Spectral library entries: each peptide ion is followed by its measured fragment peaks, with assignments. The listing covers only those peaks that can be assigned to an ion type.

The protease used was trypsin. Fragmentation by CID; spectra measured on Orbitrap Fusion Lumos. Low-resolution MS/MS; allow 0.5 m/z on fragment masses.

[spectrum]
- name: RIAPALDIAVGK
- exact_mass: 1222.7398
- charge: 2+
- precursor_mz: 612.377
Ion m/z | Rel. Int. % | Ion
186.03 | 3 | y2-H2O+
204.17 | 14 | y2+
303.10 | 16 | y3+
341.13 | 5 | b3+
357.07 | 3 | y4-NH3+
374.16 | 11 | y4+
425.67 | 19 | b8++
461.07 | 14 | b9++
487.19 | 47 | y5+
509.07 | 4 | b5+
584.28 | 7 | y6-H2O+
603.36 | 31 | p-H2O++
622.15 | 8 | b6+
737.10 | 100 | b7+
738.29 | 3 | b7+ isotope
850.30 | 21 | b8+
883.34 | 7 | y9+
921.34 | 70 | b9+
922.24 | 4 | b9+ isotope
992.39 | 11 | a10+
1020.49 | 80 | b10+
1067.50 | 5 | y11+
1077.58 | 24 | b11+
P(correct): 0.99

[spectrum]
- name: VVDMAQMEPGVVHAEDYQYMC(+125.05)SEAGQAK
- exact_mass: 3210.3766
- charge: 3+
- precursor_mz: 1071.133
Ion m/z | Rel. Int. % | Ion
516.19 | 13 | b5+
643.97 | 8 | b6+
690.00 | 11 | y7+
775.14 | 16 | b7+
776.08 | 5 | b7+ isotope
904.13 | 31 | b8+
918.18 | 21 | y8+
978.25 | 14 | y16++
1000.07 | 10 | b18++
1027.81 | 21 | y17++
1049.46 | 29 | y9+
1147.28 | 7 | b20++
1154.18 | 100 | y20++
1209.94 | 43 | y21-H2O++
1212.48 | 17 | y10+
1218.85 | 64 | y21++
1261.47 | 7 | b21++
1284.47 | 90 | y22++
1348.54 | 42 | y23++
1384.25 | 44 | y24++
1405.16 | 10 | b24++
1449.54 | 18 | y25++
1503.46 | 8 | y12+
1507.02 | 41 | y26++
1533.10 | 7 | b27++
P(correct): 0.99

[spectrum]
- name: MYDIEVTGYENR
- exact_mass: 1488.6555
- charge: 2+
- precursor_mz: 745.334
Ion m/z | Rel. Int. % | Ion
410.02 | 32 | b3+
418.06 | 16 | y3+
494.98 | 15 | a4+
522.94 | 18 | b4+
581.08 | 22 | y4+
620.06 | 8 | y5-H2O+
638.15 | 100 | y5+
652.02 | 27 | b5+
679.73 | 11 | y11++
736.17 | 9 | p-H2O++
739.10 | 18 | y6+
751.13 | 6 | b6+
838.16 | 48 | y7+
852.12 | 40 | b7+
967.19 | 59 | y8+
1063.32 | 17 | y9-NH3+
1072.17 | 15 | b9+
1080.27 | 14 | y9+
1195.35 | 29 | y10+
1201.40 | 7 | b10+
P(correct): 0.99